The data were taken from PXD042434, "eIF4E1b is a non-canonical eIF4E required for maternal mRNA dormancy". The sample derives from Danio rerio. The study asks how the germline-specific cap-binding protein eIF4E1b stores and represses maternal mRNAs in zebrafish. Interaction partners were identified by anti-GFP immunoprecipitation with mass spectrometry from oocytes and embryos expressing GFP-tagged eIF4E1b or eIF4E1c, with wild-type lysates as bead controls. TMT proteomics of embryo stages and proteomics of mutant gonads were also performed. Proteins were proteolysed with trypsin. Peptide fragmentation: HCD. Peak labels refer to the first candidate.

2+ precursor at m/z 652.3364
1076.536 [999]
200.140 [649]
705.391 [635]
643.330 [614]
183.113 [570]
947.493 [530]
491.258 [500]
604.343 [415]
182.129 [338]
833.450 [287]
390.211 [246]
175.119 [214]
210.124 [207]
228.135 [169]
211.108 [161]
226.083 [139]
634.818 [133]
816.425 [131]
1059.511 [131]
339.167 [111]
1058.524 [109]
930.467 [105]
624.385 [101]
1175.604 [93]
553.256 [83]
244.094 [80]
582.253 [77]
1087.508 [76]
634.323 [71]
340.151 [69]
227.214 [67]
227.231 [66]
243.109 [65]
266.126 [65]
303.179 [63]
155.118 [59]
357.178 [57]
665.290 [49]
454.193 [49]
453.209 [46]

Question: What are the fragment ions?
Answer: y9 (1076.54), a2 (200.14), y6 (705.39), prec-H2O++ (643.33), y8 (947.49), y4 (491.26), y5 (604.34), y7 (833.45), y3 (390.21), y1 (175.12), b2-H2O (210.12), b2 (228.14), b2-NH3 (211.11), internal-EN-H2O (226.08), y7-NH3 (816.43), y9-NH3 (1059.51), b3-H2O (339.17), y9-H2O (1058.52), y8-NH3 (930.47), y10 (1175.60), internal-EN (244.09), b5-NH3 (582.25), b3-NH3 (340.15), internal-NQ (243.11), y2 (303.18), b3 (357.18), b4-NH3 (454.19), b4-H2O (453.21)

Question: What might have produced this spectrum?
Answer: QVENQTLTSQR (0.99)